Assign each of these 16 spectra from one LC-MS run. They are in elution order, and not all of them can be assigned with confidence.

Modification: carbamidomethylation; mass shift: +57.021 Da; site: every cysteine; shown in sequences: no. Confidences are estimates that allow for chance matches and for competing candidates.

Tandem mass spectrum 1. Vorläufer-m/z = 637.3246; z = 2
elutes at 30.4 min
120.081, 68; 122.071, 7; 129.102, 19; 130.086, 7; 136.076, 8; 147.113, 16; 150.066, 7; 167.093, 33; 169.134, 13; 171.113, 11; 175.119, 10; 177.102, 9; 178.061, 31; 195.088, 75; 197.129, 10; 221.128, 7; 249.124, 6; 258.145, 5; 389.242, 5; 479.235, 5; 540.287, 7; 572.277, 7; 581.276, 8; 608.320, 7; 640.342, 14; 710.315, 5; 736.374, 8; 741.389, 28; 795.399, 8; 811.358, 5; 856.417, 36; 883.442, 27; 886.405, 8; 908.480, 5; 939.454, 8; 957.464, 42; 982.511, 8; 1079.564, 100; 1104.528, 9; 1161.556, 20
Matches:
1. GHPVFQTQFGR - firm, 99%
Matched intensity: 51% | Neutral mass: 1272.635 Da | Peptide ends: one end was not made by the enzyme
Interpreted peaks: imm. F (120.081) | a2+ (167.093) | PV-CO internal (169.134) | y1+ (175.119) | b2+ (195.088) | PV internal (197.129) | y9++ (540.287) | y5+ (608.320) | y6+ (736.374) | y7+ (883.442) | y8+ (982.511) | y9+ (1079.564)

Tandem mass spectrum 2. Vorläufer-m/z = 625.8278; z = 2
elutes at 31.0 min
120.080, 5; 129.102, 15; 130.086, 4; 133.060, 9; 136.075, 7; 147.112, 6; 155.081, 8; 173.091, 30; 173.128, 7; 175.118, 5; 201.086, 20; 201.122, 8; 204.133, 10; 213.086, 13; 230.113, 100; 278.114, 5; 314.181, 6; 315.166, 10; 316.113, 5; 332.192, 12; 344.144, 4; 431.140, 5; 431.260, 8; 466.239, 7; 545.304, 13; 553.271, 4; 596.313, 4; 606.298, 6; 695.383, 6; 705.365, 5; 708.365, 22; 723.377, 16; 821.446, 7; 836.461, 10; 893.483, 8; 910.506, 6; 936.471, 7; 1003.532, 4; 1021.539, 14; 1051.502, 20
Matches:
1. GTGLHSAVLGQPN - firm, 99%
Matched intensity: 44% | Neutral mass: 1249.641 Da | Peptide ends: one end was not made by the enzyme
Interpreted peaks: y1+ (133.060) | y2-NH3+ (213.086) | y2+ (230.113) | b5+ (466.239) | b6+ (553.271) | b7-H2O+ (606.298) | a8+ (695.383) | b8-H2O+ (705.365) | b8+ (723.377) | b9+ (836.461) | b10+ (893.483) | b11-H2O+ (1003.532) | b11+ (1021.539)

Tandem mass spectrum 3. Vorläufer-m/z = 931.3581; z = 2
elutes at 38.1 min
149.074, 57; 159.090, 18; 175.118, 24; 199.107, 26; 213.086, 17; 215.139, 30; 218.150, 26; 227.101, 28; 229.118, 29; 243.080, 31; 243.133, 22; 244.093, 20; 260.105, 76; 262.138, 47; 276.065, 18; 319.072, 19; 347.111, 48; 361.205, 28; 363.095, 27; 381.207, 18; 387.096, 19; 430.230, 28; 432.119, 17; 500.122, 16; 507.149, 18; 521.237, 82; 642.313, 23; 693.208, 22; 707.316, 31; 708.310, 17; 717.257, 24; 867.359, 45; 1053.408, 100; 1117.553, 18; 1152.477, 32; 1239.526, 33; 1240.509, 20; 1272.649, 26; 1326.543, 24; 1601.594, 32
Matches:
1. M(+15.99)QCDASVGECWCVDK via the M+1 peak - firm, 98%
Matched intensity: 29% | Neutral mass: 1860.702 Da (M+1 peak)
Interpreted peaks: imm. W (159.090) | y2+ (262.138) | y3+ (361.205) | CWC internal (507.149) | y4+ (521.237) | y5+ (707.316) | y8+ (1053.408) | y9+ (1152.477)

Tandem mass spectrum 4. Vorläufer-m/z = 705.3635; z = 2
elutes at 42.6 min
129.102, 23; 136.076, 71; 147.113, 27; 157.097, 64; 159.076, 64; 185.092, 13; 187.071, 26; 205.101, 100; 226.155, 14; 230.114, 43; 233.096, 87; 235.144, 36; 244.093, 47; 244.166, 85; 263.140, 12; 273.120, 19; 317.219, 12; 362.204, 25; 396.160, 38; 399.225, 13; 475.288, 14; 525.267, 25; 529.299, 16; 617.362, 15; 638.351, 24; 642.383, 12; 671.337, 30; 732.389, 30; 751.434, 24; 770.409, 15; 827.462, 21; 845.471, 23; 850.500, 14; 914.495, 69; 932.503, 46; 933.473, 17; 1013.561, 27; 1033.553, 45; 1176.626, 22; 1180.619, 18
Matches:
1. TMYVSGQLGLDPK via the M+1 peak - firm, 99%
Matched intensity: 52% | Neutral mass: 1408.712 Da (M+1 peak)
Interpreted peaks: y1-H2O+ (129.102) | imm. Y (136.076) | y1+ (147.113) | a2+ (205.101) | y2-H2O+ (226.155) | b2+ (233.096) | YV-CO internal (235.144) | y2+ (244.166) | YV internal (263.140) | SGQ internal (273.120) | b3+ (396.160) | LGLD internal (399.225) | y5+ (529.299) | y6+ (642.383) | y8+ (827.462) | y9+ (914.495) | y10+ (1013.561) | y11+ (1176.626)

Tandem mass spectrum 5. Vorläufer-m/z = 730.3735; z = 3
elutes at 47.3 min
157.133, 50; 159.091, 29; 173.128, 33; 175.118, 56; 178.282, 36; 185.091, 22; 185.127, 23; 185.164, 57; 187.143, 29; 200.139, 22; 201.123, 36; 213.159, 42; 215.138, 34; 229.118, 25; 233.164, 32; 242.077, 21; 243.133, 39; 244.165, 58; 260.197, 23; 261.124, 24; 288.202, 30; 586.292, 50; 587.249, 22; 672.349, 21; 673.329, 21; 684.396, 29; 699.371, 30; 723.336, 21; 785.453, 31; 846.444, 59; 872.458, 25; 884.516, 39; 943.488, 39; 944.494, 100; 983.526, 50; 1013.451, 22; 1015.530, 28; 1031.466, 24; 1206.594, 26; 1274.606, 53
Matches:
1. HQQETVIQELHFLPEQGR - fair, 75%
Neutral mass: 2188.099 Da
Interpreted peaks: y1+ (175.118) | y5+ (586.292) | b11++ (672.349) | y6+ (699.371) | b6+ (723.336) | y7+ (846.444) | b10+ (1206.594)

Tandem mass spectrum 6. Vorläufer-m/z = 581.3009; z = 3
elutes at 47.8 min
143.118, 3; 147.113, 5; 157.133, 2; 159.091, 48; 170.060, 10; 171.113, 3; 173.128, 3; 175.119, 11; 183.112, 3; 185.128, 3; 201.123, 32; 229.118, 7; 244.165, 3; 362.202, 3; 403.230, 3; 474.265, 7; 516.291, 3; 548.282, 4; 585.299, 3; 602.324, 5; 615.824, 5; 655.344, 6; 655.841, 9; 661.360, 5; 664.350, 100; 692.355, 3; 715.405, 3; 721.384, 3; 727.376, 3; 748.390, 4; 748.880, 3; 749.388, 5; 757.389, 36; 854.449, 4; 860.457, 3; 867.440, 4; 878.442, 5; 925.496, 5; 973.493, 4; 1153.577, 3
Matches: no confident match
Neutral mass: 1740.881 Da

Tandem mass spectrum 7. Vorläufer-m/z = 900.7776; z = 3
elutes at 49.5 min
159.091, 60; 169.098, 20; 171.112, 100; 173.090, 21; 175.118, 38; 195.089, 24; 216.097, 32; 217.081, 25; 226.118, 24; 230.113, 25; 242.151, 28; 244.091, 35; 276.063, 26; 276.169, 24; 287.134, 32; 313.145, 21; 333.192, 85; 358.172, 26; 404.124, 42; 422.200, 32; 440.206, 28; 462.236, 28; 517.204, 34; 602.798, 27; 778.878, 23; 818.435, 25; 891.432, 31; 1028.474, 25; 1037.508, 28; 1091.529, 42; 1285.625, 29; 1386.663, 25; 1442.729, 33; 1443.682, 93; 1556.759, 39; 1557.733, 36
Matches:
1. VAATNAVCDQLIGTGHSDAATIAEWK via the M+1 peak - good, 85%
Matched intensity: 71% | Neutral mass: 2699.311 Da (M+1 peak)
Interpreted peaks: imm. W (159.091) | b2+ (171.112) | AT internal (173.090) | GH internal (195.089) | TN internal (216.097) | b3+ (242.151) | DQ internal (244.091) | CD internal (276.063) | ATN internal (287.134) | y2+ (333.192) | AATN internal (358.172) | CDQ internal (404.124) | b5-NH3+ (440.206) | y3+ (462.236) | CDQL internal (517.204) | y15++ (778.878) | y7+ (818.435) | y19-NH3++ (1028.474) | y10+ (1091.529) | y12+ (1285.625) | y13+ (1386.663) | y14+ (1443.682) | y15+ (1556.759)

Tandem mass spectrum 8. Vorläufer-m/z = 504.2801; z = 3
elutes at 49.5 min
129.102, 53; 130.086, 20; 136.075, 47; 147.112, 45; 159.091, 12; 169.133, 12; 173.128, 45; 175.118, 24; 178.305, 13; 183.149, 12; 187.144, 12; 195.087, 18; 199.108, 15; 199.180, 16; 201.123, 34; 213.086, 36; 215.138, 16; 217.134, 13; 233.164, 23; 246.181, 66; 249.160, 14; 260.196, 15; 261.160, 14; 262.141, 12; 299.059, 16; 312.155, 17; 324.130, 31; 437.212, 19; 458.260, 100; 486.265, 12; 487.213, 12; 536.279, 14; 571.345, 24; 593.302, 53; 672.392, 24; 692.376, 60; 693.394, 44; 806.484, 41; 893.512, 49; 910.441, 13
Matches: no reliable match
Neutral mass: 1509.818 Da

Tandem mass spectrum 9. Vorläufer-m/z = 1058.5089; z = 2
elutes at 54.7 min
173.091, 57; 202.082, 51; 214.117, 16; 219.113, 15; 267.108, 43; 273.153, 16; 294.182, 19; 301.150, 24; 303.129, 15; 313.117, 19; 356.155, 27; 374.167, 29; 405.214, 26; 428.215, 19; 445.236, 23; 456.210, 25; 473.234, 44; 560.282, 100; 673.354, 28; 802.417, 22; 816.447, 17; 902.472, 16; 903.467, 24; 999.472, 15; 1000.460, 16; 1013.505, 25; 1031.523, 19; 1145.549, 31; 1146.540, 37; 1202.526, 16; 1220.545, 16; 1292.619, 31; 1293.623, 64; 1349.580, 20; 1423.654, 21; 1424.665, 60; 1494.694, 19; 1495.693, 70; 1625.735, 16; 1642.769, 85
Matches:
1. ATSNVFAMFDQTQIHEFK via the M+2 peak - tentative, 45%
2. ATSNVFAMFDQ(+0.98)TQIHEFK via the M+1 peak - speculative, 30%
3. ATSNVFAMFDQTQ(+0.98)IHEFK via the M+1 peak - speculative, 20%
Either deamidation, or the instrument picked a heavier isotope.
Neutral mass: 2115.003 Da (M+2 peak)
Interpreted peaks, assuming the first: b2+ (173.091) | SN internal (202.082) | NV internal (214.117) | FA internal (219.113) | HE internal (267.108) | y2+ (294.182) | SNV internal (301.150) | TSN internal (303.129) | b4-H2O+ (356.155) | b4+ (374.167) | y3-H2O+ (405.214) | a5+ (445.236) | b5-NH3+ (456.210) | b5+ (473.234) | y4+ (560.282) | y5+ (673.354) | y7+ (902.472) | y7+ M+1 (903.467) | y8-NH3+ (1013.505) | y9+ (1145.549) | y10+ (1292.619) | y10+ M+1 (1293.623) | y11+ (1423.654) | y11+ M+1 (1424.665) | y12+ (1494.694) | y12+ M+1 (1495.693)

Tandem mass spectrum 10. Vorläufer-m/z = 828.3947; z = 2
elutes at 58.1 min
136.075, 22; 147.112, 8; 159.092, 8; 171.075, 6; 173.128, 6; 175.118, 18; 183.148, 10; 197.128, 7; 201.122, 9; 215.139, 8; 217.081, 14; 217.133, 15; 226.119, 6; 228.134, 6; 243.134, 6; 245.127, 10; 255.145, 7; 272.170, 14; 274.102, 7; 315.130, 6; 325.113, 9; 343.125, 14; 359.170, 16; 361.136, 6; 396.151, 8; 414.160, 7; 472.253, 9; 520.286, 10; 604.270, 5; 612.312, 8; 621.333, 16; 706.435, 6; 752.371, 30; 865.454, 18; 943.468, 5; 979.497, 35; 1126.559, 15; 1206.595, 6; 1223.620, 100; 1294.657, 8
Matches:
1. TDGSAPFNLMTTFPR via the M+1 peak - good, 90%
Matched intensity: 74% | Neutral mass: 1654.775 Da (M+1 peak)
Interpreted peaks: y1+ (175.118) | b2+ (217.081) | PF-CO internal (217.133) | NL internal (228.134) | PF internal (245.127) | y2-NH3+ (255.145) | y2+ (272.170) | b3+ (274.102) | b4-H2O+ (343.125) | PFN internal (359.170) | b4+ (361.136) | b5-H2O+ (414.160) | PFNL internal (472.253) | y4+ (520.286) | y10++ (612.312) | y5+ (621.333) | y6+ (752.371) | y7+ (865.454) | y8+ (979.497) | y9+ (1126.559) | y10-NH3+ (1206.595) | y10+ (1223.620) | y11+ (1294.657)

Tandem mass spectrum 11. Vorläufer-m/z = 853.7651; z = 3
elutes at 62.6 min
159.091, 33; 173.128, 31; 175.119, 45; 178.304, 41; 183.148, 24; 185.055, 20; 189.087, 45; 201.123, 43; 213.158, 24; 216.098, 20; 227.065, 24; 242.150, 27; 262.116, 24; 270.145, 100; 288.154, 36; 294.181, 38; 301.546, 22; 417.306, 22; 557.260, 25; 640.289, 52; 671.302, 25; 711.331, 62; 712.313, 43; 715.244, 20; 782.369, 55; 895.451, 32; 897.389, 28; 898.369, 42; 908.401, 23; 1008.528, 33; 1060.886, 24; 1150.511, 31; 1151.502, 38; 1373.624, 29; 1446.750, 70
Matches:
1. STVLCLDWHPNNLLLAAGSSDFK via the M+1 peak - good, 90%
Matched intensity: 54% | Neutral mass: 2558.273 Da (M+1 peak)
Interpreted peaks: imm. W (159.091) | TV-CO internal (173.128) | b2+ (189.087) | TV internal (201.123) | VL internal (213.158) | AGS internal (216.098) | b3-H2O+ (270.145) | b3+ (288.154) | y2+ (294.181) | y6+ (640.289) | y7+ (711.331) | y8+ (782.369) | y9+ (895.451) | y10+ (1008.528) | y14+ (1446.750)

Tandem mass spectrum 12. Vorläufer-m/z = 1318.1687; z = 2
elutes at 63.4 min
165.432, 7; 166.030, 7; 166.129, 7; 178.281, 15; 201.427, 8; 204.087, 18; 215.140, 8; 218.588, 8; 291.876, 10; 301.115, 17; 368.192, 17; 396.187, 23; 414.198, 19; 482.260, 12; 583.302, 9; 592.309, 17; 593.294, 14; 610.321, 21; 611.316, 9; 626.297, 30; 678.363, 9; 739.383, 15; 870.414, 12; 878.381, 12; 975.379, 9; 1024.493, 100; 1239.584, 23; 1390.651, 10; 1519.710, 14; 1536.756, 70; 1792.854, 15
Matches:
1. ENGLLTLTGAQPSLGGTPGMLGYGMAK via the M+1 peak - good, 90%
Matched intensity: 65% | Neutral mass: 2634.323 Da (M+1 peak)
Interpreted peaks: LT internal (215.140) | b3+ (301.115) | b4-H2O+ (396.187) | b4+ (414.198) | b6-H2O+ (610.321) | y6+ (626.297) | y7+ (739.383) | y8+ (870.414) | y10+ (1024.493) | y13+ (1239.584) | y16-NH3+ (1519.710) | y16+ (1536.756) | y19+ (1792.854)

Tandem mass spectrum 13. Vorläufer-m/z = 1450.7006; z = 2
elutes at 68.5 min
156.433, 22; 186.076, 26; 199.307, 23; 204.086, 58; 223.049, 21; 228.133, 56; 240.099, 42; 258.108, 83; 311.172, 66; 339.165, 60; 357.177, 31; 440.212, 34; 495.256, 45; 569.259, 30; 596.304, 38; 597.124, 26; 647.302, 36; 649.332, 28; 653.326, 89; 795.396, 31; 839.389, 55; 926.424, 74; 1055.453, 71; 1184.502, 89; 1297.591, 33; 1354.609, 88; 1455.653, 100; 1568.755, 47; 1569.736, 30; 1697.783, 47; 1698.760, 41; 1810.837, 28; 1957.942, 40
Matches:
1. EQVQSLGAEFLEITGIEESGEGTGGYAK via the M+1 peak - firm, 99%
Matched intensity: 70% | Neutral mass: 2899.387 Da (M+1 peak)
Interpreted peaks: QV internal (228.133) | b2-H2O+ (240.099) | b2+ (258.108) | b3-H2O+ (339.165) | b3+ (357.177) | y5+ (495.256) | y6+ (596.304) | y7+ (653.326) | b8-H2O+ (795.396) | y9+ (839.389) | y10+ (926.424) | y11+ (1055.453) | y12+ (1184.502) | y13+ (1297.591) | y14+ (1354.609) | y15+ (1455.653) | y16+ (1568.755) | y17+ (1697.783) | y19+ (1957.942)

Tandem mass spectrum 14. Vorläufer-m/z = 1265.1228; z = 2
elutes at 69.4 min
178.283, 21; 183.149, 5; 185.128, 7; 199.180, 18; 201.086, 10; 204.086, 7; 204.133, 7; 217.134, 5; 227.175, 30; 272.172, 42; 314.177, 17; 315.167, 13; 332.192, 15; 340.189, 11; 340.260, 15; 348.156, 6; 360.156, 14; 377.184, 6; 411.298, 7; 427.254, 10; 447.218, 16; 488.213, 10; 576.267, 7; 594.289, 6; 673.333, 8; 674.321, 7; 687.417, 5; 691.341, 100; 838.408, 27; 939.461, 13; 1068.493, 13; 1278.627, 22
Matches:
1. LILAEFDFNGEPLETFPFDQGK via the M+2 peak - tentative, 55%
2. LILAEFDFN(+0.98)GEPLETFPFDQGK via the M+1 peak - tentative, 40%
Either deamidation, or the instrument picked a heavier isotope.
Neutral mass: 2528.231 Da (M+2 peak)
Interpreted peaks, assuming the first: LA internal (185.128) | a2+ (199.180) | AE internal (201.086) | y2+ (204.133) | b2+ (227.175) | y3-NH3+ (315.167) | y3+ (332.192) | EPL internal (340.189) | b3+ (340.260) | AEF internal (348.156) | PFD internal (360.156) | b4+ (411.298) | ILAE internal (427.254) | y4+ (447.218) | PFDQ internal (488.213) | y5-H2O+ (576.267) | y5+ (594.289) | y6-H2O+ (673.333) | y6-NH3+ (674.321) | b6+ (687.417) | y6+ (691.341) | y7+ (838.408) | y8+ (939.461) | y9+ (1068.493) | y11+ (1278.627)

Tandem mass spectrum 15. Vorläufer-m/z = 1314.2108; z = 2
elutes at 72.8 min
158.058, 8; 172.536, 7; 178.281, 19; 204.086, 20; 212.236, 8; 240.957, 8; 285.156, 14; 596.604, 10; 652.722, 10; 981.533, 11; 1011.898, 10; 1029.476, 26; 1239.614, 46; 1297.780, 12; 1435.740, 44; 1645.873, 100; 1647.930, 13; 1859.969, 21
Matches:
1. VDVGQIGVNVPIPVPLPMFSFTGSR via the M+1 peak - tentative, 60%
Neutral mass: 2626.407 Da (M+1 peak)
Interpreted peaks: VGQ internal (285.156) | b10+ (981.533) | y9+ (1029.476) | y11+ (1239.614) | y13+ (1435.740) | y15+ (1645.873)

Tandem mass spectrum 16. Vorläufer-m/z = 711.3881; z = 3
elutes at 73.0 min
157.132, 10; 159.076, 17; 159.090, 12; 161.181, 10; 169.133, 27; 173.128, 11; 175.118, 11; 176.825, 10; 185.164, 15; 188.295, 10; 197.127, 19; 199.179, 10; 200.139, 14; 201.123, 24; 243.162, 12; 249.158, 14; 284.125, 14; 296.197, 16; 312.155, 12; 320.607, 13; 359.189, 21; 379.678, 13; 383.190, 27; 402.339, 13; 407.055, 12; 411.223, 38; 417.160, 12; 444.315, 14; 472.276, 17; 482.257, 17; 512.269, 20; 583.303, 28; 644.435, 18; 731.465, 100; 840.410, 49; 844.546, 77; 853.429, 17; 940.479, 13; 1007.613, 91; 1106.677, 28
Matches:
1. DAPVVDTAEQVYISSLALLK - good, 90%
Matched intensity: 68% | Neutral mass: 2131.142 Da | Peptide ends: one end was not made by the enzyme
Interpreted peaks: a2+ (159.076) | PV-CO internal (169.133) | IS-CO internal (173.128) | PV internal (197.127) | IS internal (201.123) | b3+ (284.125) | PVV internal (296.197) | SSLA internal (359.189) | b4+ (383.190) | PVVD internal (411.223) | DTAE internal (417.160) | y4+ (444.315) | b5+ (482.257) | PVVDT internal (512.269) | PVVDTA internal (583.303) | y6+ (644.435) | y7+ (731.465) | y8+ (844.546) | y9+ (1007.613) | y10+ (1106.677)

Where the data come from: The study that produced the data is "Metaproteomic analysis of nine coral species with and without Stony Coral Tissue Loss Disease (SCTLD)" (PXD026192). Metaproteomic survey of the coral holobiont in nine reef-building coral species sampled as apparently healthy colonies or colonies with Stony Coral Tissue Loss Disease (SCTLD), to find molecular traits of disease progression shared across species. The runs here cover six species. Coral skeleton with tissue was lysed in 5% SDS by brushing and tip sonication, then reduced (DTT), alkylated (CAA) and trypsin-digested on micro S-traps; label-free bottom-up LC-MS/MS on an Orbitrap Fusion Lumos. The sample: organism: Dichocoenia stokesii; material: coral nubbin (tissue with skeleton). The proteins were cleaved with trypsin. The mass spectrometer was Orbitrap Fusion Lumos.